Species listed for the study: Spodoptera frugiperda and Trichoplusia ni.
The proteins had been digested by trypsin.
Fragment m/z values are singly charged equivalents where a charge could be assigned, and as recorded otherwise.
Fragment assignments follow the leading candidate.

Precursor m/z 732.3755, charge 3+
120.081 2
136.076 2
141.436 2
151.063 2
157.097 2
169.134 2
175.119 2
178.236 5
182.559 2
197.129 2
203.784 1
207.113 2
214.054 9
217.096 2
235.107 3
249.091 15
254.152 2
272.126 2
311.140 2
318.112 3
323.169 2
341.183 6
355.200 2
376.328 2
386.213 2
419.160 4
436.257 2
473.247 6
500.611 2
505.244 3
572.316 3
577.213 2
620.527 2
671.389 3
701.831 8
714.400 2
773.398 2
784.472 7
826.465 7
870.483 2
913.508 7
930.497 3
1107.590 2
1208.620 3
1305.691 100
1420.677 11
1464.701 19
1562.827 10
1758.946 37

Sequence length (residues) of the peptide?
The peptide has 21 residues.

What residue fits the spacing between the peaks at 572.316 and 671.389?
Here the gap is 99.073, a match for valine (V) with its residue mass of 99.068.

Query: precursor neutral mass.
The neutral mass is 2194.105 Da, from (m/z − 1.00728) × 3.

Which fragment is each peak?
157.097	internal-VG
169.134	internal-PV-CO
175.119	y1
197.129	internal-PV
249.091	b2
254.152	internal-PVG
272.126	b3-CH4SO
318.112	b3-H2O
341.183	internal-PVGS
355.200	internal-TPVG
386.213	y3
419.160	b4-H2O
473.247	y4
572.316	y5
671.389	y6
773.398	y15-NH3^2
784.472	y7
913.508	y8
930.497	y18^2
1107.590	y10
1305.691	y12
1562.827	y15
1758.946	y17

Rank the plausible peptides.
1) TM[+15.9949]STPVGSIPTGHEIVVSPNR: 0.99

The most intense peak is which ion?
The peak at m/z 1305.691 is the ion y12, which here means the last 12 residues (PTGHEIVVSPNR), charge 1+.

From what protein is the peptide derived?
non-specific serine/threonine protein kinase (LOC113503417, A0A7E5WKF0, Trichoplusia ni), residues 349 to 369.